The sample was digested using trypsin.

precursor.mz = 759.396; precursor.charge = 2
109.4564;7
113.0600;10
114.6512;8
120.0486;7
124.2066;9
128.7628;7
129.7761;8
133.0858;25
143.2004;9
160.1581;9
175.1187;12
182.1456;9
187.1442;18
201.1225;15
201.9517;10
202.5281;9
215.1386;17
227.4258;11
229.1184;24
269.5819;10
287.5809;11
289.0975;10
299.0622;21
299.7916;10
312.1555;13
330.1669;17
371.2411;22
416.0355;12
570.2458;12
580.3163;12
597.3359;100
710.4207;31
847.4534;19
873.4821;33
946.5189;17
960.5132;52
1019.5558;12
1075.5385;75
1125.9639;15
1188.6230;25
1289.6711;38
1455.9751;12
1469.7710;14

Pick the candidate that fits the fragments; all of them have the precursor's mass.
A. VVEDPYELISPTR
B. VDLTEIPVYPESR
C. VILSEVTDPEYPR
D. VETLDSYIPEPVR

It's D: VETLDSYIPEPVR. Matched b and y ions by option: 1 for A, 2 for B, 1 for C and 11 for D.

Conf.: high
Peak labels: 175.12 [y(1) +R] | 371.24 [y(3) +PV] | 597.34 [y(5) +PE] | 710.42 [y(6) +I] | 873.48 [y(7) +Y] | 960.51 [y(8) +S] | 1075.54 [y(9) +D] | 1188.62 [y(10) +L] | 1289.67 [y(11) +T] | 229.12 [b(2) +VE] | 330.17 [b(3) +T] | 312.16 [b(3)-H2O] | 201.12 [a(2)] | 187.14 [TL-CO internal] | 215.14 [TL internal]